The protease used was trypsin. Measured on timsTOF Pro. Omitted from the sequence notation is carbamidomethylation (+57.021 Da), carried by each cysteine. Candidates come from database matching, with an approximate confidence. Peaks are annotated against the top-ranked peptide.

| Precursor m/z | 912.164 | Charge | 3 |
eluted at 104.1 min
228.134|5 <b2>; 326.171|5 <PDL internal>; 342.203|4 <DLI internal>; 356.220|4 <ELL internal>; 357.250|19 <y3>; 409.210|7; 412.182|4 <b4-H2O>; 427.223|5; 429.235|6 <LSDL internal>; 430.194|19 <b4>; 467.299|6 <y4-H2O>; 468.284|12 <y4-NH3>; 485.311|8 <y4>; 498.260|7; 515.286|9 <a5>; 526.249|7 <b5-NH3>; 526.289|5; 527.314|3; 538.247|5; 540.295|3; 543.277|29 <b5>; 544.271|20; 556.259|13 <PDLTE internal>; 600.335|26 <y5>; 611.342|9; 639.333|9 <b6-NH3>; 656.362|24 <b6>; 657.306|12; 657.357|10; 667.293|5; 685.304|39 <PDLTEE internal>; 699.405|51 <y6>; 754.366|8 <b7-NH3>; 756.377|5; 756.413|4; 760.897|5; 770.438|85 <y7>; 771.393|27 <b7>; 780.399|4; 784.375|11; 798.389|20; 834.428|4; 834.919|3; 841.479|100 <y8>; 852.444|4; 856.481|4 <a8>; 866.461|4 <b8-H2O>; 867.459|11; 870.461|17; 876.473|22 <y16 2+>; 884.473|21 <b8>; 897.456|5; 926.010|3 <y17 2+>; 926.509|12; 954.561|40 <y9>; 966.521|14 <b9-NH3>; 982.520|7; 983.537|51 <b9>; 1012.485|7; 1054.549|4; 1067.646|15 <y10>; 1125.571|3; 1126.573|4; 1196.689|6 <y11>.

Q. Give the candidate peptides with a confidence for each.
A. NLSDLIDLVPDLTEELLAAVDQPLK
Probability correct: 0.99

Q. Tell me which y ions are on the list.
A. y3, y4, y5, y6, y7, y8, y9, y10, y11, y16 and y17.

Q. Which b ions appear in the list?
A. b2, b4, b5, b6, b7, b8 and b9.